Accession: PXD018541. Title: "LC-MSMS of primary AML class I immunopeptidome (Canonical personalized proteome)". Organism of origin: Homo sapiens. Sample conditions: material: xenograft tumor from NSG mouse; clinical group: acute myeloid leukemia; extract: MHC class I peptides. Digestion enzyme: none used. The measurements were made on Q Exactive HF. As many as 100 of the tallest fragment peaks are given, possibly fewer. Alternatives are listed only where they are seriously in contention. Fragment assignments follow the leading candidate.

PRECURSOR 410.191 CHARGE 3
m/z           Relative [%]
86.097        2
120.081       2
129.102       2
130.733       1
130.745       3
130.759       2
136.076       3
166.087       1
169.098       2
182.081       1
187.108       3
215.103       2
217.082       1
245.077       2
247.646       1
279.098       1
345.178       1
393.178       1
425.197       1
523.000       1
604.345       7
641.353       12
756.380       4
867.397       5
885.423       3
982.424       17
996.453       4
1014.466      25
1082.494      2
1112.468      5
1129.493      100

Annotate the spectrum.
ion	m/z
y1 +F	166.09
y4 +RRY	641.35
y5 +D	756.38
y6 +E	885.42
y7 +E	1014.47
y8 +D	1129.49
b2 +VD	215.10
y7-H2O	996.45
y8-NH3	1112.47
a2	187.11
int. DE-CO	217.08
int. DE	245.08
Imm-F	120.08
Imm-Y	136.08

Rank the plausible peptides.
VDEEDRRYF (0.99)

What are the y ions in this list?
y1, y4, y5, y6, y7 and y8.